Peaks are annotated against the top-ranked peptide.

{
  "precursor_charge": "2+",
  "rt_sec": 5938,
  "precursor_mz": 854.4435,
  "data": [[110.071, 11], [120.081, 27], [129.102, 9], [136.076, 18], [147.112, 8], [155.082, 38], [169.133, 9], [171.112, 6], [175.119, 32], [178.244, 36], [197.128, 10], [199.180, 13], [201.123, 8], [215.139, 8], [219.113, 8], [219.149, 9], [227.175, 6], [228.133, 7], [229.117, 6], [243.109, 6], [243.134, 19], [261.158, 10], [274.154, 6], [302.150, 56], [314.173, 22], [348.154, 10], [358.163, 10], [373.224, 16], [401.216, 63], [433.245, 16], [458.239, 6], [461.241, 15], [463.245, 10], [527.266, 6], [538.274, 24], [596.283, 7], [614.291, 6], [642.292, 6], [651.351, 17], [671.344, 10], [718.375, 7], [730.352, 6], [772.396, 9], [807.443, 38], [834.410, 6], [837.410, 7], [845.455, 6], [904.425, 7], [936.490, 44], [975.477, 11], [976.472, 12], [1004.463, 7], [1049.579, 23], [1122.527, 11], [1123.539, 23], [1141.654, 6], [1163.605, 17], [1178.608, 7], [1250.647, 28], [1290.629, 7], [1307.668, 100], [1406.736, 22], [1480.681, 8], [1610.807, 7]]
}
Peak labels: 175.119 = y1 +R | 538.274 = y4 +HPE | 651.351 = y5 +L | 807.443 = y7 +GV | 936.490 = y8 +E | 1049.579 = y9 +I | 1163.605 = y10 +N | 1250.647 = y11 +S | 1406.736 = y13 +VG | 1610.807 = y15 +GF | 155.082 = b2 +PG | 302.150 = b3 +F | 401.216 = b4 +V | 458.239 = b5 +G | 772.396 = b8 +SNI | 1307.668 = b13 | 527.266 = b6-H2O | 642.292 = b7-NH3 | 1290.629 = b13-NH3 | 274.154 = a3 | 373.224 = a4 | 215.139 = internal IE-CO | 228.133 = internal NI | 243.134 = internal IE | 110.071 = H immonium | 120.081 = F immonium
Putative peptide: PGFVGSNIEGVLHPER
Posterior probability: 99%
Other possibilities: nothing close
Modified residues: none
Theoretical neutral mass: 1706.8740 Da
Mass error: -0.9 ppm
Share of listed intensity explained: 62%
Order taken from the database: G10-V11, P14-E15

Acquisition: Source organism: Moorella thermoacetica ATCC 39073. Experimental condition: strain: ATCC 39073. Proteolysis was carried out with trypsin. Fragmentation by HCD; spectra measured on Orbitrap Fusion Lumos.